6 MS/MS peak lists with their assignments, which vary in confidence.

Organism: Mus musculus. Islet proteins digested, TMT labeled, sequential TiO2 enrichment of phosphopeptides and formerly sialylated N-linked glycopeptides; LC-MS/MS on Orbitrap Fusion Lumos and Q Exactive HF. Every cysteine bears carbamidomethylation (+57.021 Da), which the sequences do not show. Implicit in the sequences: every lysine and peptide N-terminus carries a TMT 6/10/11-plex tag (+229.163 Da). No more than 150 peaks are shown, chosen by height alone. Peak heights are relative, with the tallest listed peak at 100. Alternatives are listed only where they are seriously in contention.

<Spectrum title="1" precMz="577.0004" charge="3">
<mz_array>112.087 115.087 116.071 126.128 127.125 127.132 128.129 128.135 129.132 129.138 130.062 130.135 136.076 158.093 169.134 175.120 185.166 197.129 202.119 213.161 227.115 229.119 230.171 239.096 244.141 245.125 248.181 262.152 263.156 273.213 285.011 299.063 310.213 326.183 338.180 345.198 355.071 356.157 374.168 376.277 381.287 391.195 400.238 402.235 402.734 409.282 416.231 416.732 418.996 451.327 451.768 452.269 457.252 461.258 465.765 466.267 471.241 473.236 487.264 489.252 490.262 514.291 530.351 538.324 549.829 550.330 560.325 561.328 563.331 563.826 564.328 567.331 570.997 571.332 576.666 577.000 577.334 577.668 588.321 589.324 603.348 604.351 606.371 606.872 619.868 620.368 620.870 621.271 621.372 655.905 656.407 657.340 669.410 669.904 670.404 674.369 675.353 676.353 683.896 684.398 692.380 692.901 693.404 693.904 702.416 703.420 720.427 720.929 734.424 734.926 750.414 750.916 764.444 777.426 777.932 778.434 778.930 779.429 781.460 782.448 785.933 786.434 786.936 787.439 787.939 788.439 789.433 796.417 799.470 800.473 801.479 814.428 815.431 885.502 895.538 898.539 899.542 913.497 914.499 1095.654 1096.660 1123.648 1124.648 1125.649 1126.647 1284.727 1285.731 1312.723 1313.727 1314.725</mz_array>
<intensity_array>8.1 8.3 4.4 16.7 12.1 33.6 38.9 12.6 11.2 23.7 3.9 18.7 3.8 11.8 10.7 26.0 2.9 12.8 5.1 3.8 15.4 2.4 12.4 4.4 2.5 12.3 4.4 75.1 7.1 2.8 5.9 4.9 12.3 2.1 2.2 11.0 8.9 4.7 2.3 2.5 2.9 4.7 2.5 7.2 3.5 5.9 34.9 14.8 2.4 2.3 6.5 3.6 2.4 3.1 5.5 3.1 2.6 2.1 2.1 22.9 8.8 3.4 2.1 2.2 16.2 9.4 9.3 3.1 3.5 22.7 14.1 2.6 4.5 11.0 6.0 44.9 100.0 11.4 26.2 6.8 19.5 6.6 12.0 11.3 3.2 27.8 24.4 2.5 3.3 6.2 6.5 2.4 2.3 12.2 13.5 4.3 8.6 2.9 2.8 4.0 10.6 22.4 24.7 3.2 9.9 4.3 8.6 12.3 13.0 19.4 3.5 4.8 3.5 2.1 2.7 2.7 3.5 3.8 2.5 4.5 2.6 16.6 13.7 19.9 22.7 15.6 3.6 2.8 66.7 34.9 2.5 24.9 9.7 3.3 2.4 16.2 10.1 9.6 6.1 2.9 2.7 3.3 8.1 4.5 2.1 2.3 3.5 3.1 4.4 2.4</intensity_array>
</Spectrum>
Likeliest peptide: N(+0.98)GSVSRVPVLVESR (confidence 99%)
Precursor error: +3.5 ppm
Taxon: Mus musculus
Explained peaks: Imm-R-NH3 112.087; tag reporter 126.128; tag reporter 127.125; tag reporter 127.132; tag reporter 128.129; tag reporter 128.135; tag reporter 129.132; tag reporter 129.138; tag reporter 130.135; y1-NH3 158.093; internal-VP-CO 169.134; y1 175.120; internal-VL-CO 185.166; internal-VP 197.129; internal-VL 213.161; internal-VE 229.119; whole tag 230.171; y2-H2O 244.141; y2-NH3 245.125; y2 262.152; y2 isotope 263.156; internal-PVL 310.213; b1 345.198; y3-NH3 374.168; y3 391.195; y7++ 400.238; internal-VPVL 409.282; b6++ 416.231; b6++ isotope 416.732; b7-NH3++ 457.252; a3 461.258; b7++ 465.765; b7++ isotope 466.267; b3-H2O 471.241; y4-NH3 473.236; b3 489.252; y4 490.262; b8++ 514.291; internal-PVLVE 538.324; a4 560.325; a4 isotope 561.328; b9++ 563.826; b9++ isotope 564.328; precursor-H2O+++ 570.997; precursor+++ 577.000; b4 588.321; b4 isotope 589.324; y5 603.348; y5 isotope 604.351; b10++ 620.368; b10++ isotope 620.870; b10++ 2nd isotope 621.372; b5-H2O 657.340; b11++ 669.904; b11++ isotope 670.404; b5 675.353; b5 isotope 676.353; y13-H2O++ 683.896; y13-H2O++ isotope 684.398; y13++ 692.901; y13++ isotope 693.404; y13++ 2nd isotope 693.904; y6 702.416; y6 isotope 703.420; b12++ 734.424; b12++ isotope 734.926; y7-H2O 781.460; y7-NH3 782.448; y7 799.470; y7 isotope 800.473; y7 2nd isotope 801.479; b6-NH3 814.428; b6-NH3 isotope 815.431; y8 898.539; y8 isotope 899.542; b7-NH3 913.497; b7-NH3 isotope 914.499; y10-NH3 1124.648; y10-NH3 isotope 1125.649; y10-NH3 2nd isotope 1126.647

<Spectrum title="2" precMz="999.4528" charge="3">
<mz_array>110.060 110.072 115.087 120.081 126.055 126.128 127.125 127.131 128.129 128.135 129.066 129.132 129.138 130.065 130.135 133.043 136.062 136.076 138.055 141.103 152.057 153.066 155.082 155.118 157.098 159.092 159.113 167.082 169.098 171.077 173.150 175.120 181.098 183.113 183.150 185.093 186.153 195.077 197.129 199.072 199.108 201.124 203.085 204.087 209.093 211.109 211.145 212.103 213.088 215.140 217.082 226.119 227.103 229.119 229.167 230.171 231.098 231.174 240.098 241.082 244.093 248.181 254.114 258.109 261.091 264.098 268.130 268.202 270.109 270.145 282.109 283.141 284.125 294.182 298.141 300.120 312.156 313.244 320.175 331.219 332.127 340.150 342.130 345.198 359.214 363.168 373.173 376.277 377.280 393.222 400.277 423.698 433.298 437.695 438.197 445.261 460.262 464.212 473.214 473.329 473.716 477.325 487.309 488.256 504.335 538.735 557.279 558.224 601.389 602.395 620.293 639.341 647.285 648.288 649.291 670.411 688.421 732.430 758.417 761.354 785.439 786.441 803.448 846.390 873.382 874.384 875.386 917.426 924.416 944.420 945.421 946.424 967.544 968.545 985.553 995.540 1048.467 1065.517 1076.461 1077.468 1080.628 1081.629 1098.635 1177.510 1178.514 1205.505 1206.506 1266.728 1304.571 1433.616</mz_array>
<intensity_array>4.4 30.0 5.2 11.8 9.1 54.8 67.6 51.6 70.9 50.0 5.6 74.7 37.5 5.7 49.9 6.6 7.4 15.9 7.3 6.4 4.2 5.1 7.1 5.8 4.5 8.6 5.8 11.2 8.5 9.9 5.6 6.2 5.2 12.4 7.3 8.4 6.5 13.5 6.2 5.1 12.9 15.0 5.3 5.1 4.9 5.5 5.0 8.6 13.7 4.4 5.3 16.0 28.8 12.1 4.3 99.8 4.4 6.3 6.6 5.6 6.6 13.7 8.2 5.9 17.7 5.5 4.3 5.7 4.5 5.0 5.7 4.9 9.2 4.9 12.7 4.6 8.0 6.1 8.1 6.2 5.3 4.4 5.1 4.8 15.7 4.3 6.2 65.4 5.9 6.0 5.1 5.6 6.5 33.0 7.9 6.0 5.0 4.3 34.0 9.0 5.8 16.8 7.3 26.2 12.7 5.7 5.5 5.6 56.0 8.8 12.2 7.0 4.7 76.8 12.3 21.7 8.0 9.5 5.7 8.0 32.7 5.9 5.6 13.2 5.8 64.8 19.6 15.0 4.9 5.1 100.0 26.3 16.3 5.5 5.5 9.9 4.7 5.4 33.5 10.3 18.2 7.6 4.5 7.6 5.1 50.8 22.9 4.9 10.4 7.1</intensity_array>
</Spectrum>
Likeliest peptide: EECPEAMEVETSVIS(+79.97)IDS(+79.97)PQK (confidence 40%) or EECPEAMEVETS(+79.97)VIS(+79.97)IDSPQK (confidence 20%) or EECPEAMEVETS(+79.97)VISIDS(+79.97)PQK (confidence 20%) or EECPEAMEVET(+79.97)SVIS(+79.97)IDSPQK (confidence 10%)
Taxon: Mus musculus
Explained peaks under the best match: tag reporter 126.128; tag reporter 127.125; tag reporter 127.131; tag reporter 128.129; tag reporter 128.135; tag reporter 129.132; tag reporter 129.138; tag reporter 130.135; Imm-C(cam) 133.043; internal-PE-CO 199.108; internal-EV-CO 201.124; internal-AM 203.085; internal-PE-H2O 209.093; internal-EV-H2O 211.109; internal-ET-H2O 213.088; internal-PQ 226.119; internal-PE 227.103; internal-EV 229.119; whole tag 230.171; internal-ET 231.098; whole tag isotope 231.174; internal-ME 261.091; internal-PEA 298.141; a1 331.219; internal-EAM 332.127; b1 359.214; y1 376.277; y1 isotope 377.280; y5-H3PO4++ 393.222; a2 460.262; y2-NH3 487.309; b2 488.256; y2 504.335; internal-PEAME 558.224; y3 601.389; y3 isotope 602.395; a3 620.293; y9-H3PO4++ 639.341; b3 648.288; b3 isotope 649.291; y4-H3PO4 670.411; y5-H3PO4 785.439; y5-H3PO4 isotope 786.441; a5 846.390; b5 874.384; b5 isotope 875.386; a6 917.426; b6 945.421; b6 isotope 946.424; a7 1048.467; y7-H3PO4 1065.517; b7 1076.461; b7 isotope 1077.468; a8 1177.510; a8 isotope 1178.514; b8 1205.505; b8 isotope 1206.506; b9 1304.571; b10 1433.616

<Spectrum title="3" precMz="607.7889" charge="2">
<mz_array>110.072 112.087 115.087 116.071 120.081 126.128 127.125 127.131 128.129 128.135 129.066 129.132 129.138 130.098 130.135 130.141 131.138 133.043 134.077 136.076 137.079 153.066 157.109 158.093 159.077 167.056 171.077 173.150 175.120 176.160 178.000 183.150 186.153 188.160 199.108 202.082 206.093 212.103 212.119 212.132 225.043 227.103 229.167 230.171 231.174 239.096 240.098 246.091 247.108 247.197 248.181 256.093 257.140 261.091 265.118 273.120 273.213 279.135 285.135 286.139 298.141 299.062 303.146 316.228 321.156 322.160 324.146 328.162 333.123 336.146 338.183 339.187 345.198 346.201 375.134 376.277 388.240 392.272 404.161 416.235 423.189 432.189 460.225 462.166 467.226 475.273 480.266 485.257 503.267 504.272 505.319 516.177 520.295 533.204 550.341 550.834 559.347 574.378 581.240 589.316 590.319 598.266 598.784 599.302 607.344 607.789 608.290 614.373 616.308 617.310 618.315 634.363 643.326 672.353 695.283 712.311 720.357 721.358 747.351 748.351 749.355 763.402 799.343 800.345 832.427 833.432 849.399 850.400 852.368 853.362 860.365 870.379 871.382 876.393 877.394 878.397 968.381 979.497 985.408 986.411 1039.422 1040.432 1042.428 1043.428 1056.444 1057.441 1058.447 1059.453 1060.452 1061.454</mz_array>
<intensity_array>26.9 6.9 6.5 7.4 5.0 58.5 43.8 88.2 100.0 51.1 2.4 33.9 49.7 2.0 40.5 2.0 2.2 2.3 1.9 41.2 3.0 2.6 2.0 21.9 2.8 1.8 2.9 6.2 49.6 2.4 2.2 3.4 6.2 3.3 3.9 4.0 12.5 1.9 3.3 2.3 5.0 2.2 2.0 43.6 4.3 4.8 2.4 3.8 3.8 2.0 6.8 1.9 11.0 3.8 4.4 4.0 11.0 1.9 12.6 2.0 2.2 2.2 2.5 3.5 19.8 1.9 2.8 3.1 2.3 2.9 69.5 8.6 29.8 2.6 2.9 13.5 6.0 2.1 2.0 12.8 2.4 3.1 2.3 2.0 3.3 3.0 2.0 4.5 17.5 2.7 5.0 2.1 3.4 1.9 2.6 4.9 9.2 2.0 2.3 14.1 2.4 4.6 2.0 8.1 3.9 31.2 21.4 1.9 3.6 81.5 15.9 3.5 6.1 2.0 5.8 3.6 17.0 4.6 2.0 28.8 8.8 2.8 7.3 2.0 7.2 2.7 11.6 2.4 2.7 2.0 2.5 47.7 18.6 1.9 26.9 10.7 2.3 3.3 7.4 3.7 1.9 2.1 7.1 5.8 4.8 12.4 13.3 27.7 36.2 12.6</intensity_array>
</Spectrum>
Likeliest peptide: N(+0.98)ASNMEYR (confidence 99%)
Precursor error: +2.6 ppm
Taxon: Mus musculus
Explained peaks: Imm-R-NH3 112.087; tag reporter 126.128; tag reporter 127.125; tag reporter 127.131; tag reporter 128.129; tag reporter 128.135; tag reporter 129.132; tag reporter 129.138; tag reporter 130.135; tag reporter 130.141; tag reporter 131.138; Imm-Y 136.076; Imm-Y isotope 137.079; y1-H2O 157.109; y1-NH3 158.093; internal-AS 159.077; y1 175.120; internal-SN 202.082; whole tag 230.171; whole tag isotope 231.174; internal-NM 246.091; internal-ME 261.091; internal-ASN 273.120; y2-NH3 321.156; y2-NH3 isotope 322.160; internal-SNM 333.123; y2 338.183; y2 isotope 339.187; b1 345.198; b1 isotope 346.201; internal-NME 375.134; a2 388.240; internal-ASNM 404.161; b2 416.235; internal-SNME 462.166; y3 467.226; a3 475.273; b3-H2O 485.257; b3 503.267; b3 isotope 504.272; y4-NH3 581.240; a4 589.316; a4 isotope 590.319; y4 598.266; precursor-H2O++ 598.784; b4-H2O 599.302; precursor++ 607.789; precursor++ isotope 608.290; b4 617.310; b4 isotope 618.315; y5-NH3 695.283; y5 712.311; a5 720.357; a5 isotope 721.358; b5 748.351; b5 isotope 749.355; y6 799.343; y6 isotope 800.345; a6 849.399; a6 isotope 850.400; y7-H2O 852.368; y7-H2O isotope 853.362; b6-NH3 860.365; y7 870.379; y7 isotope 871.382; b6 877.394; b6 isotope 878.397

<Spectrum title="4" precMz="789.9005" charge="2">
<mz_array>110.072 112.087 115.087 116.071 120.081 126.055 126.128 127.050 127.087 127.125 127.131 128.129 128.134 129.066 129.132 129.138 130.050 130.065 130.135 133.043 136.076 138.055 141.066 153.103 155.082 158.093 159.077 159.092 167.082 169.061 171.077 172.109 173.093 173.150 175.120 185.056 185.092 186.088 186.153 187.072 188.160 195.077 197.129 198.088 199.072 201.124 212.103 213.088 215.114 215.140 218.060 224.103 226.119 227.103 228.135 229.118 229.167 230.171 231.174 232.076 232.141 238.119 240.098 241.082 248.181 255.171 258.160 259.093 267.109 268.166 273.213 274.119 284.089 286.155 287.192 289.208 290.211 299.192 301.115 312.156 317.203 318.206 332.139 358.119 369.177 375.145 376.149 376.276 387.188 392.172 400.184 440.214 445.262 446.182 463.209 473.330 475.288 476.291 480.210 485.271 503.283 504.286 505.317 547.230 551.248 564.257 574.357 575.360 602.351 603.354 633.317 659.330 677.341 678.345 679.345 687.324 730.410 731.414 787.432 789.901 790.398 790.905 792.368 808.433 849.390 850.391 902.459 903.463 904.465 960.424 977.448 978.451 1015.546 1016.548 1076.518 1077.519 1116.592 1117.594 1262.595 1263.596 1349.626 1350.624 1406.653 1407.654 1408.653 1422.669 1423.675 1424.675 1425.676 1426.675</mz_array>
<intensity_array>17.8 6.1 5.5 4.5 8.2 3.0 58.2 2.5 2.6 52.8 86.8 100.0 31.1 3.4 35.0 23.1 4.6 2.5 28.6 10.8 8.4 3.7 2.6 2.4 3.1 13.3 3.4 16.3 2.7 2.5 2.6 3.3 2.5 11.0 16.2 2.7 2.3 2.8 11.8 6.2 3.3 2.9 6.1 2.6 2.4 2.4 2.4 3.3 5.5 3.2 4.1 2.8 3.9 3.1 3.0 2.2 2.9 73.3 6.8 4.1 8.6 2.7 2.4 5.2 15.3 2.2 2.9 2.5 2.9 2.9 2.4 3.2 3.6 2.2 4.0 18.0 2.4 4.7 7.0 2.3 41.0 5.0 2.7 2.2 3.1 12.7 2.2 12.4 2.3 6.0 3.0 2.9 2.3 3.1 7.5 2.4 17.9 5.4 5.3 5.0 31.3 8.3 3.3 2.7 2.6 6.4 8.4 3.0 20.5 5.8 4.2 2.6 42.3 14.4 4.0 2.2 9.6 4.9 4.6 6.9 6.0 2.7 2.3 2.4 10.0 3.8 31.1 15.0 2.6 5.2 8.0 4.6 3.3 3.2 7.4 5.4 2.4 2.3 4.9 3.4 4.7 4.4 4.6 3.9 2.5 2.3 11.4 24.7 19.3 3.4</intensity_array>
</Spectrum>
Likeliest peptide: SWVQGN(+0.98)LTACGR (confidence 99%)
Precursor error: +2.6 ppm
Taxon: Mus musculus
Explained peaks: Imm-R-NH3 112.087; tag reporter 126.128; tag reporter 127.125; tag reporter 127.131; tag reporter 128.129; tag reporter 128.134; tag reporter 129.132; tag reporter 129.138; tag reporter 130.135; Imm-C(cam) 133.043; internal-TA-H2O 155.082; y1-NH3 158.093; Imm-W 159.092; internal-TA 173.093; y1 175.120; internal-QG 186.088; internal-LT-H2O 197.129; internal-N(+0.98)L-CO 201.124; y2-NH3 215.114; internal-LT 215.140; internal-CG 218.060; internal-VQ 228.135; internal-N(+0.98)L 229.118; whole tag 230.171; whole tag isotope 231.174; internal-AC 232.076; y2 232.141; internal-WV-CO 258.160; internal-WV 286.155; a1 289.208; a1 isotope 290.211; internal-QGN(+0.98) 301.115; b1 317.203; b1 isotope 318.206; y3-NH3 375.145; y3-NH3 isotope 376.149; internal-GN(+0.98)LT 387.188; y3 392.172; internal-VQGN(+0.98) 400.184; y4-NH3 446.182; y4 463.209; a2 475.288; a2 isotope 476.291; b2-H2O 485.271; b2 503.283; b2 isotope 504.286; y5-NH3 547.230; y5 564.257; a3 574.357; a3 isotope 575.360; b3 602.351; b3 isotope 603.354; y6-H2O 659.330; y6 677.341; y6 isotope 678.345; y6 2nd isotope 679.345; b4 730.410; b4 isotope 731.414; b5 787.432; precursor++ 789.901; precursor++ isotope 790.398; precursor++ 2nd isotope 790.905; y7 792.368; y8 849.390; y8 isotope 850.391; b6 902.459; b6 isotope 903.463; b6 2nd isotope 904.465; y9-NH3 960.424; y9 977.448; y9 isotope 978.451; b7 1015.546; b7 isotope 1016.548; y10 1076.518; y10 isotope 1077.519; b8 1116.592; b8 isotope 1117.594; y11 1262.595; y11 isotope 1263.596

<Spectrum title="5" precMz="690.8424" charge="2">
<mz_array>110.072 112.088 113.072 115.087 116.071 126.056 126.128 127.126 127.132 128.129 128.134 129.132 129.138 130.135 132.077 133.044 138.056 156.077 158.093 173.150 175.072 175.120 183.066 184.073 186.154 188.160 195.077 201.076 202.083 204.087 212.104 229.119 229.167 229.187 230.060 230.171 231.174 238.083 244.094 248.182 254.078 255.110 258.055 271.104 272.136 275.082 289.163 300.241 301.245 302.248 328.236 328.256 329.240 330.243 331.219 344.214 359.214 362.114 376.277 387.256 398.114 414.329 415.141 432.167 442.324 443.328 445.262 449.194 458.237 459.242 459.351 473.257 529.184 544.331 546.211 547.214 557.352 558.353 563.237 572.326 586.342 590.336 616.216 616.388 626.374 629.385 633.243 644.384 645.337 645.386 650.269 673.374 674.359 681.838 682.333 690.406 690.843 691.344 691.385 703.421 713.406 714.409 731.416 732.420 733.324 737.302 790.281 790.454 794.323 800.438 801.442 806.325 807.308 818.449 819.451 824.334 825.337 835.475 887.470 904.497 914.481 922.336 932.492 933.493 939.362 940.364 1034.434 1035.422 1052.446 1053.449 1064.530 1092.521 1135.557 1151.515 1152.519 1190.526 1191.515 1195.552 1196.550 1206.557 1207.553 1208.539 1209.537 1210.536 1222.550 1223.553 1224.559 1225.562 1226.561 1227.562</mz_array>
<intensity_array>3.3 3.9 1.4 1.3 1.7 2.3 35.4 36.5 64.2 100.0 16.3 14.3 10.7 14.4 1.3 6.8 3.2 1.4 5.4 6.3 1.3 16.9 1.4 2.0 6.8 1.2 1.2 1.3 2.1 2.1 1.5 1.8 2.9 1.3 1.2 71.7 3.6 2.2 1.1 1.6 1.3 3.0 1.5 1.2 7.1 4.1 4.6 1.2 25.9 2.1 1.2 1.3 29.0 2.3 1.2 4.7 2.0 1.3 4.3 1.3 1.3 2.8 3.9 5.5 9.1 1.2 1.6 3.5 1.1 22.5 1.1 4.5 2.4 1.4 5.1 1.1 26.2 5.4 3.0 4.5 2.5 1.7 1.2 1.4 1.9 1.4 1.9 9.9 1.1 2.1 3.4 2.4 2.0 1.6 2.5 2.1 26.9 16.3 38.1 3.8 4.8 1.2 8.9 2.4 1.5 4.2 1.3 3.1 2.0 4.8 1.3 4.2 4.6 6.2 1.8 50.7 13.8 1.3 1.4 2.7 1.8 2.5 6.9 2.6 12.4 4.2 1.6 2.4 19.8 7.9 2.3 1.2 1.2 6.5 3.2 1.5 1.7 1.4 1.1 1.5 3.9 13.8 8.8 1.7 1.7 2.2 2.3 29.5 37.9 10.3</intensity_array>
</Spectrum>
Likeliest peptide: VIN(+0.98)SSSNCNR (confidence 99%)
Precursor error: +2.6 ppm
Taxon: Mus musculus
Explained peaks: Imm-R-NH3 112.088; tag reporter 126.128; tag reporter 127.126; tag reporter 127.132; tag reporter 128.129; tag reporter 128.134; tag reporter 129.132; tag reporter 129.138; tag reporter 130.135; Imm-C(cam) 133.044; y1-NH3 158.093; internal-SS 175.072; y1 175.120; internal-SN-H2O 184.073; internal-SN 202.083; internal-IN(+0.98) 229.119; whole tag 230.171; whole tag isotope 231.174; y2-NH3 272.136; internal-NC 275.082; y2 289.163; a1 301.245; a1 isotope 302.248; b1 329.240; b1 isotope 330.243; internal-SNC 362.114; a2 414.329; y3-NH3 432.167; b2 442.324; b2 isotope 443.328; y3 449.194; y4-NH3 546.211; y4-NH3 isotope 547.214; b3 557.352; b3 isotope 558.353; y4 563.237; a4 616.388; b4-H2O 626.374; y5-NH3 633.243; b4 644.384; b4 isotope 645.386; y5 650.269; precursor-H2O++ 681.838; precursor-NH3++ 682.333; precursor++ 690.843; precursor++ isotope 691.344; a5 703.421; b5-H2O 713.406; b5-H2O isotope 714.409; b5 731.416; b5 isotope 732.420; y6 737.302; a6 790.454; b6-H2O 800.438; b6-H2O isotope 801.442; y7-H2O 806.325; y7-NH3 807.308; b6 818.449; b6 isotope 819.451; y7 824.334; y7 isotope 825.337; a7 904.497; b7-H2O 914.481; y8-NH3 922.336; b7 932.492; b7 isotope 933.493; y8 939.362; y8 isotope 940.364; y9-H2O 1034.434; y9-NH3 1035.422; y9 1052.446; y9 isotope 1053.449; a8 1064.530; b8 1092.521; b9 1206.557

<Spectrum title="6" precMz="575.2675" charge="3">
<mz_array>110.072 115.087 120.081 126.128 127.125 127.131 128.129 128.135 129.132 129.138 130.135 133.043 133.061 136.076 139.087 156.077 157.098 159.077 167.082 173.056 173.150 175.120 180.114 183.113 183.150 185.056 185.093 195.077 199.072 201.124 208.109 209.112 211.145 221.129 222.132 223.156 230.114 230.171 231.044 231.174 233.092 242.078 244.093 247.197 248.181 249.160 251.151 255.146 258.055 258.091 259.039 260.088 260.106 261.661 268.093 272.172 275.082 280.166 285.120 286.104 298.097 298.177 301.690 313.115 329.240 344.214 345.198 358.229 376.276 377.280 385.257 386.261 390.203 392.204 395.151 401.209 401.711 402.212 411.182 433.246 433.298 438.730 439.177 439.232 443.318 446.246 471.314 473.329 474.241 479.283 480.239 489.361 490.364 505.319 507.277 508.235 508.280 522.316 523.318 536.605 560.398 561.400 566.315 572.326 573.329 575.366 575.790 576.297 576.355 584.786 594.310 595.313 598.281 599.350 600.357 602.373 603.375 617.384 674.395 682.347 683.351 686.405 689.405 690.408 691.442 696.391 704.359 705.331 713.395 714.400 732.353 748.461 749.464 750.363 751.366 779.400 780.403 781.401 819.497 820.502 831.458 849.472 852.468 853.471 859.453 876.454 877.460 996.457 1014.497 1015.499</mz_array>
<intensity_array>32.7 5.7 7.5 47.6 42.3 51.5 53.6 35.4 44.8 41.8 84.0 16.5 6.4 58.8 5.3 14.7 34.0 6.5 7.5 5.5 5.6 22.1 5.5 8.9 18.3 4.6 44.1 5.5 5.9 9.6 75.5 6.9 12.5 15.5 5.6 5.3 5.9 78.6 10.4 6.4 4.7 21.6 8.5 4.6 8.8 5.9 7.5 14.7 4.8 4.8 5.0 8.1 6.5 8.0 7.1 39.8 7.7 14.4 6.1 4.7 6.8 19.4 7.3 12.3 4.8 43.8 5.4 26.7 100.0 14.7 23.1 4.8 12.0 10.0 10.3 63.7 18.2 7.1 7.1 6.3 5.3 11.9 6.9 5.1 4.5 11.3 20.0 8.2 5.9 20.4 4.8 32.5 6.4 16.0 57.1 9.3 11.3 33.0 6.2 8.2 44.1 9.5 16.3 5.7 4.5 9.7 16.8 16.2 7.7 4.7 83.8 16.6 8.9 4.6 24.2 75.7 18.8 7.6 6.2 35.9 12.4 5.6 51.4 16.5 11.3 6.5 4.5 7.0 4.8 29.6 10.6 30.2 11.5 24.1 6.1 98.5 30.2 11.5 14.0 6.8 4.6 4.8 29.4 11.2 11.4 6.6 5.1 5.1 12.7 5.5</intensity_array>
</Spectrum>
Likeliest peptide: NYSSS(+79.97)PPCHLPR (confidence 85%) or NYSS(+79.97)SPPCHLPR (confidence 10%)
Precursor error: +3.2 ppm
Taxon: Mus musculus
Explained peaks under the best match: Imm-H 110.072; tag reporter 126.128; tag reporter 127.125; tag reporter 127.131; tag reporter 128.129; tag reporter 128.135; tag reporter 129.132; tag reporter 129.138; tag reporter 130.135; Imm-C(cam) 133.043; Imm-Y 136.076; y1 175.120; whole tag 230.171; whole tag isotope 231.174; y2-NH3 255.146; y4++ 261.661; y2 272.172; b1 344.214; y3 385.257; y3 isotope 386.261; y6++ 390.203; internal-PCH 395.151; internal-CHL 411.182; y7++ 438.730; y7++ isotope 439.232; a2 479.283; b2 507.277; internal-PCHL 508.235; b2 isotope 508.280; y4 522.316; y4 isotope 523.318; a3 566.315; b3 594.310; b3 isotope 595.313; y5 682.347; y5 isotope 683.351; b5-H3PO4 750.363; b5-H3PO4 isotope 751.366; y6 779.400; y6 isotope 780.403; y6 2nd isotope 781.401; y7 876.454; y7 isotope 877.460